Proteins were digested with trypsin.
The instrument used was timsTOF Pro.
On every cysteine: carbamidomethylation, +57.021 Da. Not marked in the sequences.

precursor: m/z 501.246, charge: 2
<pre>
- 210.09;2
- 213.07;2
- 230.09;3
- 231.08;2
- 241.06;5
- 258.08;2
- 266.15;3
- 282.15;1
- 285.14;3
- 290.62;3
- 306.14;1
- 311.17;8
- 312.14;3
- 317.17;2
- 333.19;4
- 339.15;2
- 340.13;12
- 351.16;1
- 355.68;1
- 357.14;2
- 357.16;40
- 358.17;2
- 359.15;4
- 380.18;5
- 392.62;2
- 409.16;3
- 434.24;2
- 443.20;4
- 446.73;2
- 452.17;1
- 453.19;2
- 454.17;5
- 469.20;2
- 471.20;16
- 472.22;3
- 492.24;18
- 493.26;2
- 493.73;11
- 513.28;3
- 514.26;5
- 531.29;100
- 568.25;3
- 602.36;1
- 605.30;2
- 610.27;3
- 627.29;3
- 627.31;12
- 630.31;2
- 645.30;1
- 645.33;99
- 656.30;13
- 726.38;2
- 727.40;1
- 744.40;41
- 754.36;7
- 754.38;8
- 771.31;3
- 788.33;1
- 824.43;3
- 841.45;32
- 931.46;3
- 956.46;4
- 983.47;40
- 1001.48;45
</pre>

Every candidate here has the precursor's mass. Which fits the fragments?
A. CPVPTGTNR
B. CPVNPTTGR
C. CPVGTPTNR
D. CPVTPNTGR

Answer: B

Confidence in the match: 99%
Assigned peaks: a(2) at 230.09 | y(5)²⁺ at 266.15 | int. PVN at 311.17 | y(3) at 333.19 | b(3)-H2O at 339.15 | b(3) at 357.16 | y(4) at 434.24 | a(4) at 443.20 | b(4)-H2O at 453.19 | b(4)-NH3 at 454.17 | b(4) at 471.20 | prec-H2O²⁺ at 492.24 | y(5)-H2O at 513.28 | y(5)-NH3 at 514.26 | y(5) at 531.29 | b(5) at 568.25 | y(6) at 645.33 | y(7)-H2O at 726.38 | y(7) at 744.40 | y(8) at 841.45 | prec at 1001.48